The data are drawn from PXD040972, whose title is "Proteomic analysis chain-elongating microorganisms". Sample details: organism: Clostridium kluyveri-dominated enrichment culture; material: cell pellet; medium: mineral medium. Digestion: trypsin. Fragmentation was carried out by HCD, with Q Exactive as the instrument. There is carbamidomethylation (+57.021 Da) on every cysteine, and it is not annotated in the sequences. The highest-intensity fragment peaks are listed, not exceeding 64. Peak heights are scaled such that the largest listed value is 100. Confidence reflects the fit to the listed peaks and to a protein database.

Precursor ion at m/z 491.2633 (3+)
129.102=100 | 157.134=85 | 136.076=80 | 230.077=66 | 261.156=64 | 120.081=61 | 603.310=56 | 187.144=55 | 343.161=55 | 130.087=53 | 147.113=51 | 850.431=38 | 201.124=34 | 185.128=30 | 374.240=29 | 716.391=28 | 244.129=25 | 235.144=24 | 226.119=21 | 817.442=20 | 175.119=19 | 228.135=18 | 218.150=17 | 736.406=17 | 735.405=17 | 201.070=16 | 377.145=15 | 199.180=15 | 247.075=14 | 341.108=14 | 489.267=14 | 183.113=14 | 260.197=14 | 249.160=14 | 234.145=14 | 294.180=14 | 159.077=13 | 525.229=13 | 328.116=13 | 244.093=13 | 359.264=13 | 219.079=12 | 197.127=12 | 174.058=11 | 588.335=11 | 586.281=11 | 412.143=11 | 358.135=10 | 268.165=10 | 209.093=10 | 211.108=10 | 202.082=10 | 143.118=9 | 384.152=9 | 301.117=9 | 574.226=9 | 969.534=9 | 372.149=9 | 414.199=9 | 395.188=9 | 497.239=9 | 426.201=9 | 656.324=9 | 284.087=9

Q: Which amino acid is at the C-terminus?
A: The residue is lysine (K).

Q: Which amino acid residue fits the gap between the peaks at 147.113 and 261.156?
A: It works out to 114.043, which fits asparagine (N) (residue mass 114.043).

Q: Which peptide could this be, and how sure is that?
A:
  ALNDAGLTINDINK	99%

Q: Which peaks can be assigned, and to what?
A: y1-18 = 129.10 | y1-17 = 130.09 | y1 = 147.11 | a2 = 157.13 | b2 = 185.13 | int. DAG = 244.09 | y2-17 = 244.13 | y2 = 261.16 | int. NDA = 301.12 | int. LND = 343.16 | int. NDAG = 358.14 | y3 = 374.24 | b4 = 414.20 | y4 = 489.27 | b6-17 = 525.23 | y5-17 = 586.28 | y5 = 603.31 | y6 = 716.39 | y7 = 817.44 | y9-18 = 969.53

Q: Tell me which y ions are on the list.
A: y1, y2, y3, y4, y5, y6 and y7.

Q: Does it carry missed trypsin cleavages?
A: Zero.

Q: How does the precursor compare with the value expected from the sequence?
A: The error is +0.2 ppm, given a calculated m/z of 491.2632.